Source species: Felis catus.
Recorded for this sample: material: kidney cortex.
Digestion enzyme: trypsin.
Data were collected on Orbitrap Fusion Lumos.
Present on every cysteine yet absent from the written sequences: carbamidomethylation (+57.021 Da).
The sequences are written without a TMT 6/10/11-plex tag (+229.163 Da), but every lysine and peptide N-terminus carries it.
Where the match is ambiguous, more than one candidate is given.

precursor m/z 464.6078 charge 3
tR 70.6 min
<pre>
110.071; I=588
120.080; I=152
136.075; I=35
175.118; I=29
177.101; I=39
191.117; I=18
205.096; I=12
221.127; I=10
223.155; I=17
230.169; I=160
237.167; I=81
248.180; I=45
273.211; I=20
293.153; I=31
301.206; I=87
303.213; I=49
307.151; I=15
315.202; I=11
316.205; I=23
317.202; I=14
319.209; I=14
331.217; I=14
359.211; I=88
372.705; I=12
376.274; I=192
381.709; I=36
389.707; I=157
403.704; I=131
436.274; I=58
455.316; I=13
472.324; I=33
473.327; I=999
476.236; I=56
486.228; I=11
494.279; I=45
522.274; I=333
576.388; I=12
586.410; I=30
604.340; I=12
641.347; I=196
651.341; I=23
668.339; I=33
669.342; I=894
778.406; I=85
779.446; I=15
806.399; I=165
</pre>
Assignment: EYFHIPK - confident, 99%
Modified residues: only the fixed ones; Molecular formula: C62[13C]8H104N12[15N]2O15; Share of listed intensity explained: 82%; Bond coverage: 6 of 6; Protein match: Kynureninase (KYNU, A0ABI7Z8V6); Organism: Felis catus; Neutral mass: 1390.802 Da; Order not fixed by the main ion series: none
Matched peaks: 376.274 is y1, 473.327 is y2, 237.167 is y2²⁺, 586.410 is y3, 359.211 is b1, 522.274 is b2, 669.342 is b3, 806.399 is b4, 403.704 is b4²⁺, 455.316 is y2-H2O, 331.217 is a1, 494.279 is a2, 641.347 is a3, 778.406 is a4, 110.071 is Imm-H, 120.080 is Imm-F, 136.075 is Imm-Y, 230.169 is intact tag